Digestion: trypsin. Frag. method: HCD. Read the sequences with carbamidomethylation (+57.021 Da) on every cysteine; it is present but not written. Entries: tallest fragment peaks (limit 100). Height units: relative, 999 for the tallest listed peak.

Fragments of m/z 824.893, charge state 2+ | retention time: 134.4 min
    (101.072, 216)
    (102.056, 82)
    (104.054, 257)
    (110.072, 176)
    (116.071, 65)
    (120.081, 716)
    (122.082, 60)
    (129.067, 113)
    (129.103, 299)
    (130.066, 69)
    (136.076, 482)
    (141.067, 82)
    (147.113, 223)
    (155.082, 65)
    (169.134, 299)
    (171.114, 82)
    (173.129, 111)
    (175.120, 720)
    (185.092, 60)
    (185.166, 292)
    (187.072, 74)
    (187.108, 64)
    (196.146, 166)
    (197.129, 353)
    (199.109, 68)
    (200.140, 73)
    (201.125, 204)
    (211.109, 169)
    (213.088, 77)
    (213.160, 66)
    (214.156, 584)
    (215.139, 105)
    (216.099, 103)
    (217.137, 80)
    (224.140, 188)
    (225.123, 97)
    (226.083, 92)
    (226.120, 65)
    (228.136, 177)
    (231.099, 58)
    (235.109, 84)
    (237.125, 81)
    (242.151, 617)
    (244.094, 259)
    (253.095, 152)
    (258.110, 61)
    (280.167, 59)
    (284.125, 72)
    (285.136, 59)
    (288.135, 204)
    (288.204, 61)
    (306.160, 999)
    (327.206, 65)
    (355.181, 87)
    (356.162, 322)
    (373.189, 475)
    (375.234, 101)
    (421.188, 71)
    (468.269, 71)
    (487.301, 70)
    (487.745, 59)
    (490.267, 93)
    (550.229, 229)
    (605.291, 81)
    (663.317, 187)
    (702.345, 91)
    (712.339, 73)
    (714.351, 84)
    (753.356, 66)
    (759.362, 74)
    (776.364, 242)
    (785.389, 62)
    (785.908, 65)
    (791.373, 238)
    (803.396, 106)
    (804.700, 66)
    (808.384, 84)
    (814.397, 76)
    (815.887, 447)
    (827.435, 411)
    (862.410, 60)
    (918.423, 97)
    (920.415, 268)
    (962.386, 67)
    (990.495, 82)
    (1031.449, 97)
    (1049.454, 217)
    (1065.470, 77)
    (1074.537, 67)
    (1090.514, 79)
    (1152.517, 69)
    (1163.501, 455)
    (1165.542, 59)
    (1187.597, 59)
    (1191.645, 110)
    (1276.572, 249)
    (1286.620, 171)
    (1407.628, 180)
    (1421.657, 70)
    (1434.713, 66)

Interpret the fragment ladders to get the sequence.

For precursor m/z 824.893 and charge 2+: neutral mass 1647.771 Da.

y series, C-terminal end first, starting from the mass of water plus a proton (19.018):
y1 175.120: +156.102 = R
y2 306.160: +131.040 = M
y3 421.188: +115.028 = D
y4 550.229: +129.041 = E
y5 663.317: +113.088 = L/I
y6 791.373: +128.056 = Q
y7 920.415: +129.042 = E
y8 1049.454: +129.039 = E
y9 1163.501: +114.047 = N
y10 1276.572: +113.071 = L/I
y11 1407.628: +131.056 = M
The whole peptide (MH+) lies 241.15 above the last y ion, matching tentatively L/I + Q, order unknown

b ladder from the N-terminus, baseline proton = 1.007:
b2 242.151: +241.144 = tentatively L/I + Q, order unknown
b3 373.189: +131.038 = M

Partial sequence: [241.144]MLNEEQLEDMR. L is written for L/I.

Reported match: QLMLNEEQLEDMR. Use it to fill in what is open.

Gap 241.144 -> QL (241.143)
Whole peptide: calculated 1647.760 Da, measured 1647.771.

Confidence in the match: 99%
What each peak is: [(175.120, "y1"), (306.160, "y2"), (421.188, "y3"), (550.229, "y4"), (663.317, "y5"), (791.373, "y6"), (920.415, "y7"), (1049.454, "y8"), (1163.501, "y9"), (1276.572, "y10"), (1407.628, "y11"), (242.151, "b2"), (373.189, "b3"), (1031.449, "y8-H2O"), (224.140, "b2-H2O"), (225.123, "b2-NH3"), (355.181, "b3-H2O"), (356.162, "b3-NH3"), (468.269, "b4-H2O"), (712.339, "b6-NH3"), (101.072, "a1"), (214.156, "a2"), (815.887, "parent-H2O++"), (200.140, "internal LN-CO"), (216.099, "internal NE-CO"), (226.083, "internal NE-H2O"), (228.136, "internal LN"), (244.094, "internal NE"), (258.110, "internal EQ"), (102.056, "Imm-E"), (104.054, "Imm-M")]